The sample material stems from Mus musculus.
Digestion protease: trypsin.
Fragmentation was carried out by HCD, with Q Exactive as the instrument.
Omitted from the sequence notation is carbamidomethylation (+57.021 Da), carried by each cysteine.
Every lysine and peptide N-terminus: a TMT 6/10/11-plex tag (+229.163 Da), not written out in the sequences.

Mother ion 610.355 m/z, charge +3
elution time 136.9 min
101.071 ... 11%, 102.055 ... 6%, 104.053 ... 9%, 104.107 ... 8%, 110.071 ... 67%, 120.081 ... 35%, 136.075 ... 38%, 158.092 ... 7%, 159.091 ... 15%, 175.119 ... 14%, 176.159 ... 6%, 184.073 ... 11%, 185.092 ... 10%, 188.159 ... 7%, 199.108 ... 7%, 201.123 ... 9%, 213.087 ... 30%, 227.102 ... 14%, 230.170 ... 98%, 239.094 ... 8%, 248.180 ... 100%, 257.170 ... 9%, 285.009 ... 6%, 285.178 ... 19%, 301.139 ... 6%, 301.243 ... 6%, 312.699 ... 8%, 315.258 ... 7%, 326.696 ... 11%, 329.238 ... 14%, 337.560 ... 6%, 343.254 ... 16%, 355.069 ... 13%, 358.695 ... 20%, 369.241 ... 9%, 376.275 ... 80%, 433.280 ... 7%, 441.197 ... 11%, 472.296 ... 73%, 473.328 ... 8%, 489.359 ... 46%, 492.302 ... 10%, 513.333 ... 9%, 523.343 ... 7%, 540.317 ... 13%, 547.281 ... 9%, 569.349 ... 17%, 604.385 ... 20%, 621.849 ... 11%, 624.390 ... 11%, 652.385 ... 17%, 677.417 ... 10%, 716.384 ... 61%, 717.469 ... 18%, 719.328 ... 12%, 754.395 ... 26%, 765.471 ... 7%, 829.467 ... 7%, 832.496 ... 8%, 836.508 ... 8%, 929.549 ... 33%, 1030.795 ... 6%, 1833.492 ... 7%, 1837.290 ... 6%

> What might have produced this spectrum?
LEPM(+15.99)IAPDLDLK (confidence 99%)

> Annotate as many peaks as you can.
102.055: imm E
104.053: imm M
230.170: cleaved tag
315.258: a1
343.254: b1
376.275: y1
441.197: internal PDLD
472.296: b2
489.359: y2
569.349: b3
604.385: y3
621.849: y9-H2O 2+
652.385: b4-CH4SO
716.384: b4
717.469: y4
765.471: b5-CH4SO
829.467: b5
832.496: y5
836.508: b6-CH4SO
929.549: y6